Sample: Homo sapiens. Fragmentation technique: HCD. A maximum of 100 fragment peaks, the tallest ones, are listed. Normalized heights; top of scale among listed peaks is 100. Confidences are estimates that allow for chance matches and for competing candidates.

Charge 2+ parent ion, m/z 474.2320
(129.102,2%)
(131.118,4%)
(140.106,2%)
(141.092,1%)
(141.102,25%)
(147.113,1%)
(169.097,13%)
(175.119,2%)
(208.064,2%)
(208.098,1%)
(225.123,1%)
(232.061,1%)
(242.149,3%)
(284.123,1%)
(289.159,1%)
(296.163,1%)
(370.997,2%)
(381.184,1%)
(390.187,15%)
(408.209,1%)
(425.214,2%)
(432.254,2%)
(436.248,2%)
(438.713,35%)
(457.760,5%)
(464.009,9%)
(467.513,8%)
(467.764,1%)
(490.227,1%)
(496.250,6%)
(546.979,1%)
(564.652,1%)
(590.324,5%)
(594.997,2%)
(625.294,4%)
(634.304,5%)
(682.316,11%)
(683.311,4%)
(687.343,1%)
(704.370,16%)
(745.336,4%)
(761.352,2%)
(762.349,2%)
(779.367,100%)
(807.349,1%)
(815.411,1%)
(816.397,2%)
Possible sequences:
#1 APPGEAYSR (confident)
Modified residues: none
Calculated mass: 946.4508 Da
Precursor mass error: -1.5 ppm
Cleavages seen: 7 of 8
Protein: KH domain-containing, RNA-binding, signal transduction-associated protein 2 (KHDRBS2, Q5VWX1)
Protein positions: 139-147
Taxon: Homo sapiens
Observed mass: 946.449 Da
Explained peaks: [(779.367, "y7"), (438.713, "y8^2"), (141.102, "a2"), (390.187, "y7^2"), (169.097, "b2"), (682.316, "y6"), (496.250, "y4"), (625.294, "y5"), (762.349, "y7-17"), (175.119, "y1"), (761.352, "y7-18"), (425.214, "y3"), (284.123, "internal PGE"), (381.184, "y7-18^2")]